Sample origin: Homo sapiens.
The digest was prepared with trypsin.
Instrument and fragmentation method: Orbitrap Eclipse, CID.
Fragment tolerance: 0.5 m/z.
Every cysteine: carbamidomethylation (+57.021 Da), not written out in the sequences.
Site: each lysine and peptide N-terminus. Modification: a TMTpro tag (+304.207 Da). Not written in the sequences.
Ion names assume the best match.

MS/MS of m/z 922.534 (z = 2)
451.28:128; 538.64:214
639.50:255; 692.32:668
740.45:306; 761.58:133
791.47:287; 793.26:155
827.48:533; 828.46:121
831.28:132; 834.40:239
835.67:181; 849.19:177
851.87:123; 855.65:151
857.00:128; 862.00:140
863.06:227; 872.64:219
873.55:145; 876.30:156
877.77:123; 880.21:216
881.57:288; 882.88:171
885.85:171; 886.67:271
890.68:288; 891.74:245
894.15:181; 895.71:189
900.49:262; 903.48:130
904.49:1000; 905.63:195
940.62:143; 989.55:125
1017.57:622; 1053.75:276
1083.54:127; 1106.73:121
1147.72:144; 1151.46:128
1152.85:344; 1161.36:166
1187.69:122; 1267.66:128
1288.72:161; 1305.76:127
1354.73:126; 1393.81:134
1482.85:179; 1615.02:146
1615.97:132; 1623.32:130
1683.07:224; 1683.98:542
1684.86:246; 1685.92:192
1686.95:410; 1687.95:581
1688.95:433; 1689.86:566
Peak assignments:
904.49,b6
692.32,b4
1017.57,b7
827.48,y5
1152.85,y8
740.45,y4
791.47,b5
1053.75,y7
639.50,y3
905.63,b6 13C
1482.85,y11
1288.72,b10-H2O
940.62,y6
1393.81,b11
451.28,y1
1267.66,y9
1354.73,y10
1187.69,b9-H2O
828.46,y5 13C
Potential peptides:
1. GQSDVLLSTTSK (prob. 99%)
Bond coverage: 10 of 11; Source protein: Aftiphilin (AFTPH, Q6ULP2); Order not shown by the fragments: T10-S11